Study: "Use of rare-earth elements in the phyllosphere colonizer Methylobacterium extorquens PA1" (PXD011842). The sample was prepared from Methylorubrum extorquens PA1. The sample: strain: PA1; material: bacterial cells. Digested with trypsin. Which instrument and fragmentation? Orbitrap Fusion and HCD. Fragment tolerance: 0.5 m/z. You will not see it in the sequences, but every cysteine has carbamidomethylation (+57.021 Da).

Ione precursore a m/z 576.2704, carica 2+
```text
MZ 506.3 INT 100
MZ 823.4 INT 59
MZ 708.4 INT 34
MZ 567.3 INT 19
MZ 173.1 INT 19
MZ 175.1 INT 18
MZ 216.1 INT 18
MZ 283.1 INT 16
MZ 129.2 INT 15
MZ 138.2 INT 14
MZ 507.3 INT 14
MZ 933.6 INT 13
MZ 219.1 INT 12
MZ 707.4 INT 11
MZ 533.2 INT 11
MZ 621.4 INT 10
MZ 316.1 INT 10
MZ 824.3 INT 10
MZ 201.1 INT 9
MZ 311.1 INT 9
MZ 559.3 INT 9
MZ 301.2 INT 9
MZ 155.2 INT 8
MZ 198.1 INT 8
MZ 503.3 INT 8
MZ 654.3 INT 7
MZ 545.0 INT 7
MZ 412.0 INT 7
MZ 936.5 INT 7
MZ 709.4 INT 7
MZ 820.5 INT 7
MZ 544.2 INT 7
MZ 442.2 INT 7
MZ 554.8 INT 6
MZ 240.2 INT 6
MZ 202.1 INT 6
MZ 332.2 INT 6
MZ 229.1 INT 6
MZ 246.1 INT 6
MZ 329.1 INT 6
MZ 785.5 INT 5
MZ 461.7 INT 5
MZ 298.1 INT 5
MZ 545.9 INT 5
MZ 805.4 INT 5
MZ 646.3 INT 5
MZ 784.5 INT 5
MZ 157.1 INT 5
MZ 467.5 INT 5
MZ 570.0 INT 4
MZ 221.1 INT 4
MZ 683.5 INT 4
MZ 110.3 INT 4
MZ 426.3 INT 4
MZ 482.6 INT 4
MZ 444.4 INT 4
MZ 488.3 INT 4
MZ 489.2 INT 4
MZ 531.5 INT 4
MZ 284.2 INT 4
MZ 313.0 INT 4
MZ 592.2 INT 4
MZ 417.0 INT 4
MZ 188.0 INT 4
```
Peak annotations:
ion	m/z
y1 +R	175.1
y2 +A	246.1
y4 +PY	506.3
y5 +D	621.4
y6 +S	708.4
y7 +D	823.4
y8 +L	936.5
b2 +AG	129.2
b3 +S	216.1
b4 +L	329.1
b7 +DSD	646.3
y1-18	157.1
y2-17	229.1
y4-18	488.3
y7-18	805.4
b3-18	198.1
b5-18	426.3
a3	188.0
a4	301.2
b4-18 or y5^2	311.1
precursor-18^2	567.3
y4 isotope	507.3
y6 isotope	709.4
y7 isotope	824.3
Ranking:
- AGSLDSDPYAR: 0.99
PTMs: none
Monoisotopic mass: 1150.5255 Da
Explained intensity: 57%
Bond coverage: 8 of 10
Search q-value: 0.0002
Residues whose order the peaks leave open: A1-G2, P8-Y9